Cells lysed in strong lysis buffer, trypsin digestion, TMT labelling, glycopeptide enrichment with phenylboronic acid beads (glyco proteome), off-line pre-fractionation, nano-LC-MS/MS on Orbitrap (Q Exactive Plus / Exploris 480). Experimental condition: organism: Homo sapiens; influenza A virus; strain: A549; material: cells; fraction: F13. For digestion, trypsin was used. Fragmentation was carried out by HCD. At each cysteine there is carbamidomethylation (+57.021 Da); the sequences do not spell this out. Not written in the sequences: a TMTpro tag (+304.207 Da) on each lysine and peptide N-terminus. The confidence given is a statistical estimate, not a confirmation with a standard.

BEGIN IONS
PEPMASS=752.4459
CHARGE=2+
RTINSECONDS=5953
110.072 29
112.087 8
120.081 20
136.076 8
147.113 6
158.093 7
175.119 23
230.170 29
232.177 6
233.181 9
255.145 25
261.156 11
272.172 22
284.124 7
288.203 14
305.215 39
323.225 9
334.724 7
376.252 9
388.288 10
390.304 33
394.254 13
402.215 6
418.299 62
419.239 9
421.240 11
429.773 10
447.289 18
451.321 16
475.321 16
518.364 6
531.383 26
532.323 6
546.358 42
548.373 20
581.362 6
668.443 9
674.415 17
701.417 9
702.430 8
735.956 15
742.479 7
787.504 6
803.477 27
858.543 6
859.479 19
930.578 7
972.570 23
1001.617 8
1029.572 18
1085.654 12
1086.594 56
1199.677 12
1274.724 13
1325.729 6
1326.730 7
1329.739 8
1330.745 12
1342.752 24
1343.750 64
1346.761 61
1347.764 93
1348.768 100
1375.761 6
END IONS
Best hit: LGPETGLLFPR
Match probability: 99%
Mods: only the fixed ones
Formula: C64[13C]7H115N15[15N]2O18
Calculated monoisotopic mass: 1502.8782 Da
Precursor mass error: -0.6 ppm
Intensity explained: 36%
Protein: Methionine--tRNA ligase, mitochondrial (MARS2, Q96GW9)
Position in protein: 569-579
Protein's organism: Homo sapiens
Precursor neutral mass: 1502.877 Da
Assignments:
m/z 112.087: immonium R-NH3
m/z 120.081: immonium F
m/z 158.093: y1-NH3
m/z 175.119: y1
m/z 255.145: y2-NH3
m/z 272.172: y2
m/z 284.124: internal GPE
m/z 305.215: whole tag
m/z 390.304: a1
m/z 402.215: y3-NH3
m/z 418.299: b1
m/z 419.239: y3
m/z 475.321: b2
m/z 532.323: y4
m/z 701.417: b4
m/z 702.430: y6
m/z 803.477: y7
m/z 859.479: b6
m/z 972.570: b7
m/z 1029.572: y9
m/z 1085.654: b8
m/z 1086.594: y10